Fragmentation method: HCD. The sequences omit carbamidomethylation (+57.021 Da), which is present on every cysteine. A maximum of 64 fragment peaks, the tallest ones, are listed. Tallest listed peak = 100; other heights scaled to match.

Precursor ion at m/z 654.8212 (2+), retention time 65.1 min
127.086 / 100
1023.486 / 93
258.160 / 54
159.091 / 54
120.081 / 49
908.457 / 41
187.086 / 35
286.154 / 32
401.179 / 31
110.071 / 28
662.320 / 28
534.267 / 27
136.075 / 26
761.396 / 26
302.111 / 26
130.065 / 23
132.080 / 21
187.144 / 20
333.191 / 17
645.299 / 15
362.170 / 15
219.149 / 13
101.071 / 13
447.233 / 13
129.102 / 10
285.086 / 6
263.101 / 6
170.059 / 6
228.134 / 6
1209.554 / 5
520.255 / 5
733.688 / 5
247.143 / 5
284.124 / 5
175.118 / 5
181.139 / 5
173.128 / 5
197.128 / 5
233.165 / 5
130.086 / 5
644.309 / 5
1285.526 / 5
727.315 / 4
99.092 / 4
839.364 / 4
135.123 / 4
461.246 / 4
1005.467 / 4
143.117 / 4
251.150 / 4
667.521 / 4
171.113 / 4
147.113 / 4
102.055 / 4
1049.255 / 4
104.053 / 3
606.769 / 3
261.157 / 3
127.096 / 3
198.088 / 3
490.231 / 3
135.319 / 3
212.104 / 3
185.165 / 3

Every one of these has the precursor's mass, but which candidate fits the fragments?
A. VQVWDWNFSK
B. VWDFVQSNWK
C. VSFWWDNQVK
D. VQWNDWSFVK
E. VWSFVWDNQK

Candidate B, VWDFVQSNWK. b and y ions matched in the spectrum: 3 for A, 11 for B, 3 for C, 3 for D and 5 for E.

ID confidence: 99%
Assignments: 147.11 [y1 +K]; 333.19 [y2 +W]; 447.23 [y3 +N]; 534.27 [y4 +S]; 662.32 [y5 +Q]; 761.40 [y6 +V]; 908.46 [y7 +F]; 1023.49 [y8 +D]; 1209.55 [y9 +W]; 286.15 [b2 +VW]; 401.18 [b3 +D]; 129.10 [y1-H2O]; 130.09 [y1-NH3]; 644.31 [y5-H2O]; 645.30 [y5-NH3]; 1005.47 [y8-H2O]; 258.16 [a2]; 219.15 [internal FV-CO]; 228.13 [internal VQ]; 247.14 [internal FV]; 263.10 [internal DF]; 302.11 [internal WD]; 362.17 [internal DFV]; 490.23 [internal DFVQ]; 101.07 [immonium Q]; 120.08 [immonium F]; 159.09 [immonium W]